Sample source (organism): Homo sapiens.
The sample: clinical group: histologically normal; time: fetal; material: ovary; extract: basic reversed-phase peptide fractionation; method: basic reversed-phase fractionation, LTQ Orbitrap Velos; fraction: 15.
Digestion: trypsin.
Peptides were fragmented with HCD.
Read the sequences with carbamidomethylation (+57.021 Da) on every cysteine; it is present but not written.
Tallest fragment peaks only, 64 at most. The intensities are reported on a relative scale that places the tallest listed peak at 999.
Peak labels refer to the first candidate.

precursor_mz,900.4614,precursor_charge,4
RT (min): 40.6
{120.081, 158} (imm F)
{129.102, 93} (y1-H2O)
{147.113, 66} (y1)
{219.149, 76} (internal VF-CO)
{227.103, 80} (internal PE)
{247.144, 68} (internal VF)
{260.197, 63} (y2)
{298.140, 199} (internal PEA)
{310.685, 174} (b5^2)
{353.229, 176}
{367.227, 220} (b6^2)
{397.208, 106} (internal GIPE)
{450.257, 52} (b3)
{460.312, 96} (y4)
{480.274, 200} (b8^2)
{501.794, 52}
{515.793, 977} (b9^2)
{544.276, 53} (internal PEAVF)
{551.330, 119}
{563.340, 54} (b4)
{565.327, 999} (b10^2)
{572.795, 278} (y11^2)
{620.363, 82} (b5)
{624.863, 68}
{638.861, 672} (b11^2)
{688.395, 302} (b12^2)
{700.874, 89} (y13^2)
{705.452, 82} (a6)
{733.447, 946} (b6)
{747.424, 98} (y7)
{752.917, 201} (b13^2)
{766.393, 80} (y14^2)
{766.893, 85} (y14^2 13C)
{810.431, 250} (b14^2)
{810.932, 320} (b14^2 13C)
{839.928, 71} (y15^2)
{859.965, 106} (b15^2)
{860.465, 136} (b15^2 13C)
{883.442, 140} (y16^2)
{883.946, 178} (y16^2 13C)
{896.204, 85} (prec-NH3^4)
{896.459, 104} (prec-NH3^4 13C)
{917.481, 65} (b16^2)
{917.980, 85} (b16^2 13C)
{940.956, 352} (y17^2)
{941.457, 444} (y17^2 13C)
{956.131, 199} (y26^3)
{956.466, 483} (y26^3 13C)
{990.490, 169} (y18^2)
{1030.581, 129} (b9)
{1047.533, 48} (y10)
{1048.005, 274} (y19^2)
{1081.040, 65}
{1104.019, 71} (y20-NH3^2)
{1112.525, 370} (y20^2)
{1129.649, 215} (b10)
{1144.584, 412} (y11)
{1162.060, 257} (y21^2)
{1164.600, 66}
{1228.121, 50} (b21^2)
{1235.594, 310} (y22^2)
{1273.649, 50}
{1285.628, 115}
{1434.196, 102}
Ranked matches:
#1 (carb)-RLHLGIPEAVFVEDVDSFMKQPGNETADTVLK (0.99)
Calculated monoisotopic mass: 3597.8137 Da | Mass error: +0.8 ppm | Explained intensity: 94% | Bonds covered: 22 of 31 | Species: Homo sapiens